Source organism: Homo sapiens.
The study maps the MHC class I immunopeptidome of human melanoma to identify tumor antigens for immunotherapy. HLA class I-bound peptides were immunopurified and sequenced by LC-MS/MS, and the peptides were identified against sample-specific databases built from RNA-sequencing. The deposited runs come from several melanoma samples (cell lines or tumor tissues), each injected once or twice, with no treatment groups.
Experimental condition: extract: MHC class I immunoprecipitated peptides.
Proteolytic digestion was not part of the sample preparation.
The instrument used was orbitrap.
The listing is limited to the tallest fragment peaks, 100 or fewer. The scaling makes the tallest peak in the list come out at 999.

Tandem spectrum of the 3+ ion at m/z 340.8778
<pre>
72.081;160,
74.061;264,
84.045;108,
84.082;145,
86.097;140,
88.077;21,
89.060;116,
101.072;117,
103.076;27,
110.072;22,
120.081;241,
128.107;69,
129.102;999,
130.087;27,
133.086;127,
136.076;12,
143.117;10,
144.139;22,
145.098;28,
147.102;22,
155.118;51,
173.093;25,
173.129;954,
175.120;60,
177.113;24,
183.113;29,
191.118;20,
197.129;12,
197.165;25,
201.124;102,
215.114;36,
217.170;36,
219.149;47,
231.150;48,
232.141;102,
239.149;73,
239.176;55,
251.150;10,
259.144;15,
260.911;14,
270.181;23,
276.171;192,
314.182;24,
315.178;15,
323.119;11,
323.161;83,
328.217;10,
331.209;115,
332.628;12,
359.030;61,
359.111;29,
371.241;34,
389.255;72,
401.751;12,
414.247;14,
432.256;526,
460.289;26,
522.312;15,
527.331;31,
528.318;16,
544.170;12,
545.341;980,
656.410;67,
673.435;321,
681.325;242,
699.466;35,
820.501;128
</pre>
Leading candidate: TVFKITVGR 0.99
Molecular formula: C47H81N13O12 | Monoisotopic mass: 1019.6128 Da | Precursor mass error: -1.2 ppm | Cleavages seen: 8 of 8 | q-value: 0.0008 | From protein: TGF-beta-activated kinase 1 and MAP3K7-binding protein 3 (TAB3, Q8N5C8) | Stretches of unproven order: none
Ions assigned:
imm. V 72.081
a1 74.061
imm. K-NH3 84.082
imm. L/I 86.097
imm. F 120.081
a2 173.129
y1 175.120
b2-H2O 183.113
b2 201.124
y2-NH3 215.114
y2 232.141
int. FK 276.171
y3-NH3 314.182
y6-H2O++ 328.217
y3 331.209
int. FKI 389.255
y7-H2O++ 401.751
y4-H2O 414.247
y4 432.256
y8++ 460.289
y5-H2O 527.331
y5-NH3 528.318
y5 545.341
y6-NH3 656.410
y6 673.435
y7 820.501